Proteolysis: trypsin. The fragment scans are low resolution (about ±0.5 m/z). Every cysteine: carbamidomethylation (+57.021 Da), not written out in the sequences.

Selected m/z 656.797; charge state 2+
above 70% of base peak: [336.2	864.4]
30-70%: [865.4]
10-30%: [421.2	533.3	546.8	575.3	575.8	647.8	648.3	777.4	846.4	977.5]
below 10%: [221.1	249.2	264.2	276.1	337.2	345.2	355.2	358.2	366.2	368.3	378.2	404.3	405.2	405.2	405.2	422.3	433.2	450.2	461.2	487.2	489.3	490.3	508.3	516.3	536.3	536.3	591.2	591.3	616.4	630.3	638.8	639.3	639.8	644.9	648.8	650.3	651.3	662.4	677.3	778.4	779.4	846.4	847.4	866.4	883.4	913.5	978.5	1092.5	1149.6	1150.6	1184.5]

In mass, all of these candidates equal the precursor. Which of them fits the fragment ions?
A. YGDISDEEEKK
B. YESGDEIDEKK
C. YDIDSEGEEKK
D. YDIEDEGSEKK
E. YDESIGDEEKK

Candidate A. Compare the matched b and y ions: 16 for A, 3 for B, 5 for C, 5 for D and 5 for E.

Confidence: 99%
Fragment matches: 221.1 (b2); 336.2 (b3); 404.3 (y3); 421.2 (a4); 489.3 (y8^2); 508.3 (a5); 516.3 (y4-NH3); 533.3 (y4); 536.3 (b5); 546.8 (y9^2); 575.3 (y10^2); 647.8 (precursor-H2O^2); 651.3 (b6); 662.4 (y5); 777.4 (y6); 778.4 (y6 iso1); 846.4 (y7-H2O); 864.4 (y7); 865.4 (y7 iso1); 977.5 (y8); 978.5 (y8 iso1); 1092.5 (y9); 1149.6 (y10); 1150.6 (y10 iso1)